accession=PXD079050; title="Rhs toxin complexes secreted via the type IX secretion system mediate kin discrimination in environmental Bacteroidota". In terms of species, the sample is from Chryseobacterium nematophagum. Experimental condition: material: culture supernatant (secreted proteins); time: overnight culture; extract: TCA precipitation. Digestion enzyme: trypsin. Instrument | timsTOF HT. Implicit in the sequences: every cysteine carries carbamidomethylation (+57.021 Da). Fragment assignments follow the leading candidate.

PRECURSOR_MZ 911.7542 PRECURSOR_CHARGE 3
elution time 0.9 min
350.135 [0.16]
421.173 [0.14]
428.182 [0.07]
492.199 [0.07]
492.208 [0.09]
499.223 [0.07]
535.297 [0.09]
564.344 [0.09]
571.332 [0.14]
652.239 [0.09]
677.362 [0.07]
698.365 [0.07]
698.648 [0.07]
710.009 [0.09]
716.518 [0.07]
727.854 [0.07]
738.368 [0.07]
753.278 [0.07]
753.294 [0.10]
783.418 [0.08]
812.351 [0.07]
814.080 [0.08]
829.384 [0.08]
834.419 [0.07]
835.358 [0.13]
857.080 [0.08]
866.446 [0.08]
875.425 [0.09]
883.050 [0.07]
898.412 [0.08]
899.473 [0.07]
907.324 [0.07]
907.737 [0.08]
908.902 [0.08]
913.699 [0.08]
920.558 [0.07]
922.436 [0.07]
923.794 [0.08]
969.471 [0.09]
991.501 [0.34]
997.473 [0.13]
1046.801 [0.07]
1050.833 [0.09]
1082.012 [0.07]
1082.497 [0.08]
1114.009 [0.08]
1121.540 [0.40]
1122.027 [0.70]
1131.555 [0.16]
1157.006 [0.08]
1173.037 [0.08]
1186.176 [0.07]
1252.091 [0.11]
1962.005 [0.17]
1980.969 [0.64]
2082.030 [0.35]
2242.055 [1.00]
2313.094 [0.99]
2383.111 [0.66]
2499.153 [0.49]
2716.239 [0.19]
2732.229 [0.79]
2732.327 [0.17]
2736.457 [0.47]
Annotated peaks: 350.135 -> b3, 421.173 -> b4, 492.208 -> b5, 564.344 -> y4, 652.239 -> b6, 753.294 -> b7, 920.558 -> y7, 1121.540 -> y17^2+, 1980.969 -> y15, 2082.030 -> y16, 2242.055 -> y17, 2313.094 -> y18, 2499.153 -> y20
Best hit: AYDAACTPDFYFFDEKLDLIYR [fairly confident]
PTMs: only the fixed ones; Theoretical neutral mass: 2732.2469 Da; Precursor error: -2.2 ppm; Bond coverage: 8 of 21; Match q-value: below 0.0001; Neutral mass: 2732.241 Da